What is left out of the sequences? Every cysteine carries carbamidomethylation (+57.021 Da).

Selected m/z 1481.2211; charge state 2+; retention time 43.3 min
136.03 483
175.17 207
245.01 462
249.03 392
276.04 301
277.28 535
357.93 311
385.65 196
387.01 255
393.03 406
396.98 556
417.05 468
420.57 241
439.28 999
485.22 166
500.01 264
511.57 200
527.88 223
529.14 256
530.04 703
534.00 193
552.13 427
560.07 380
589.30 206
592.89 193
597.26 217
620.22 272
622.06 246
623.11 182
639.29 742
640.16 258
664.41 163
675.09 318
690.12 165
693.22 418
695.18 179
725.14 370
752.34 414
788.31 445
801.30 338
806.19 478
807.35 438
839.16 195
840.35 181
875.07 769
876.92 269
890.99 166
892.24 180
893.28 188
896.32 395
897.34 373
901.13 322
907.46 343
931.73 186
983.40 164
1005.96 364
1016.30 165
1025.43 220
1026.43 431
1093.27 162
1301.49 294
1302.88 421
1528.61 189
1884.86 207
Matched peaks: y3 at 439.28, y5 at 639.29, b2 at 277.28, b7 at 806.19, b7-H2O at 788.31, y4 at 552.13, b6 at 693.22, y6 at 752.34, y8 at 896.32, a2 at 249.03, b5-H2O at 560.07, b6-H2O at 675.09, y2 at 276.04, y11 at 1301.49, y5 iso1 at 640.16, y9 at 1025.43, y1 at 175.17, y16 at 1884.86, y7 at 839.16, y13 at 1528.61
Best match: YLDEGDLISAEVQNIFEEGSLSLYTR (confidence 0.99)
Modified residues: none
Molecular formula: C131H201N31O47
Monoisotopic mass: 2960.4291 Da
Backbone bonds with an ion: 15 of 25
Measured neutral mass: 2960.428 Da

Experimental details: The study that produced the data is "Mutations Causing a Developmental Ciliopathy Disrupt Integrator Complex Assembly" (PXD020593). Organisms in this study: Drosophila melanogaster and Homo sapiens. Recorded for this sample: strain: S2. Protease for the digest: trypsin. These spectra were measured on Orbitrap Fusion. Fragment tolerance: 0.5 m/z.